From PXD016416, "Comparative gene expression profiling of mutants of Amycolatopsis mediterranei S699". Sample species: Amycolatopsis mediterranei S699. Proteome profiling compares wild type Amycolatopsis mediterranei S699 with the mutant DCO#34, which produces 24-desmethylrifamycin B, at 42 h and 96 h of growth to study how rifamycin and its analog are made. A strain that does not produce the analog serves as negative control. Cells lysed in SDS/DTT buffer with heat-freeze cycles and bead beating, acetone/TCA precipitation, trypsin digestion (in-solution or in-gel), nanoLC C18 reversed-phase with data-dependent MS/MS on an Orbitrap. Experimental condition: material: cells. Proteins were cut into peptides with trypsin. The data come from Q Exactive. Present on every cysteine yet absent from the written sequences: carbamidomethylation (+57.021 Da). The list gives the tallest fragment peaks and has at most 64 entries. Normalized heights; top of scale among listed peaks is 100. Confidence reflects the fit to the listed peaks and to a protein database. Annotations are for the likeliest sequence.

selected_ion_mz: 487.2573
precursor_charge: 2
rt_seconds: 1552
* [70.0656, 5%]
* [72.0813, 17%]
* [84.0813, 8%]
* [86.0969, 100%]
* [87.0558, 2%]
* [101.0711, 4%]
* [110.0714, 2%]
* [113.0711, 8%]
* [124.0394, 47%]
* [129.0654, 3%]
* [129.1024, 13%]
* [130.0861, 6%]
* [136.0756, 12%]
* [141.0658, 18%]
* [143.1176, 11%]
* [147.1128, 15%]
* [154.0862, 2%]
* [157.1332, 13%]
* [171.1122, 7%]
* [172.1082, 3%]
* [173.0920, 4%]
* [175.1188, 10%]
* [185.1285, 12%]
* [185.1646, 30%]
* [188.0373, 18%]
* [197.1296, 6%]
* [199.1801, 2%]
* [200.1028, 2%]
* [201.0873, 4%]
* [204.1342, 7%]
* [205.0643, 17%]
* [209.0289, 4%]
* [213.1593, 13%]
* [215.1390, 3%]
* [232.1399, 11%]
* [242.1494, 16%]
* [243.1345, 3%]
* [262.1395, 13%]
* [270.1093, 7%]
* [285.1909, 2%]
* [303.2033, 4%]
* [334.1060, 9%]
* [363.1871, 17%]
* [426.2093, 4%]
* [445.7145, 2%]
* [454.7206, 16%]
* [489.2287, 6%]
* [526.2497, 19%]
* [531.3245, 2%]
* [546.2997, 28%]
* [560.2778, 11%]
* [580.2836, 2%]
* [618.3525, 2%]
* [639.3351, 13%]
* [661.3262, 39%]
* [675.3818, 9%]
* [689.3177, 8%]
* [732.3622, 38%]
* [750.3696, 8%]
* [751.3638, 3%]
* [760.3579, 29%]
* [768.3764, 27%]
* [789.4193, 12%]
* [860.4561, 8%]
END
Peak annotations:
* 72.0813 = immonium V
* 86.0969 = immonium L/I
* 101.0711 = a2
* 129.0654 = b2
* 175.1188 = y1
* 242.1494 = b3
* 546.2997 = y5
* 661.3262 = y6
* 732.3622 = y7
Leading candidate: AGLADGSVQR
Probability: 99%
Modified residues: none | Formula: C39H68N14O15 | Calculated monoisotopic mass: 972.4989 Da | Error: +1.2 ppm | Explained intensity: 32% | Bond coverage: 5 of 9 | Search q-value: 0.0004 | Organism: Amycolatopsis mediterranei | Neutral mass: 972.500 Da
Probable co-eluting peptide: IANGSGVTVR [z=2] - b2 185.1285, y5 531.3245, y6 618.3525, y7 675.3818, y8 789.4193, y9 860.4561